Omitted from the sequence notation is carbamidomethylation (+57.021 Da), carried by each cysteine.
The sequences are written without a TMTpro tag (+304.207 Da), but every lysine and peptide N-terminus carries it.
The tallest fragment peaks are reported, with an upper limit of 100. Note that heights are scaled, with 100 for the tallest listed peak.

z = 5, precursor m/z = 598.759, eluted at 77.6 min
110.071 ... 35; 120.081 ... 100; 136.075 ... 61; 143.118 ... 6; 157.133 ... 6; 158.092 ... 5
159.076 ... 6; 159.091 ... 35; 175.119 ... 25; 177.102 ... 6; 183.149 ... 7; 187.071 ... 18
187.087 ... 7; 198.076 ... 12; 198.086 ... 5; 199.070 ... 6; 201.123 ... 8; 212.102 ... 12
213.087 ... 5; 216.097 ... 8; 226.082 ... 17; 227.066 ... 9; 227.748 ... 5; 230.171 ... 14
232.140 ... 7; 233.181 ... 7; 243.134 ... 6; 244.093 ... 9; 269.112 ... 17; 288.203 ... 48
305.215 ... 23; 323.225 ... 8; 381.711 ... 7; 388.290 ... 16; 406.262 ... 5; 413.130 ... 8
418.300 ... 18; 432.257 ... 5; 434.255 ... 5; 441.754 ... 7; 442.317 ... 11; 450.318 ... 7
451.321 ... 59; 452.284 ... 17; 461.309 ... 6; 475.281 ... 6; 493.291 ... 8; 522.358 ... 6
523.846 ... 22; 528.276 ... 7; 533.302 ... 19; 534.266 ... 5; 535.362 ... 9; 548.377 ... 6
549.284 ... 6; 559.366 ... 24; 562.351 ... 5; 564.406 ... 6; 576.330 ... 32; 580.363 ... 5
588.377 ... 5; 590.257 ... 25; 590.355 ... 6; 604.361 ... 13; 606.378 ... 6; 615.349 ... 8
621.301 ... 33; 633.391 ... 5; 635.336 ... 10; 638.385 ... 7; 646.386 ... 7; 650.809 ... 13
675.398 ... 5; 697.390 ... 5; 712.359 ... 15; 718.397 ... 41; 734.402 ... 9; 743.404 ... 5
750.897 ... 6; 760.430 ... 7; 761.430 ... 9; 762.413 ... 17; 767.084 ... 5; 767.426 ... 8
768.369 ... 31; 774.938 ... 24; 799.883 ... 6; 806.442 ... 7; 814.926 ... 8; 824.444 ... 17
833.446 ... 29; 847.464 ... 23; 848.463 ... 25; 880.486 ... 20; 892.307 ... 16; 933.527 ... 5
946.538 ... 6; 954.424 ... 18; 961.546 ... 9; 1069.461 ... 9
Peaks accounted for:
451.321  y1 +K
442.317  y2^2+ +K
523.846  y3^2+ +Y
559.366  y4^2+ +A
406.262  b1 +T
493.291  b2 +S
606.378  b3 +L
718.397  b10^2+
774.938  b11^2+ +L
880.486  b13^2+ +PN
475.281  b2-H2O
675.398  b4-H2O
120.081  imm(F)
136.075  imm(Y)
305.215  intact tag
Candidates, best first:
1) TSLSFLNRPDLPNLAYKK (confidence 99%)
Molecular formula: C119[13C]21H228N28[15N]6O36
Theoretical neutral mass: 2988.7582 Da
Intensity explained: 30%
Bonds covered: 10 of 17
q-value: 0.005
Protein's organism: Homo sapiens
Precursor neutral mass: 2988.759 Da
Order taken from the database: S4-D10, P12-N13

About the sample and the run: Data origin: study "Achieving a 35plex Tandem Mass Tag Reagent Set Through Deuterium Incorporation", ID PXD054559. This sample is of Homo sapiens origin. Sample conditions: material: cells. Digest: trypsin. Acquired with HCD fragmentation.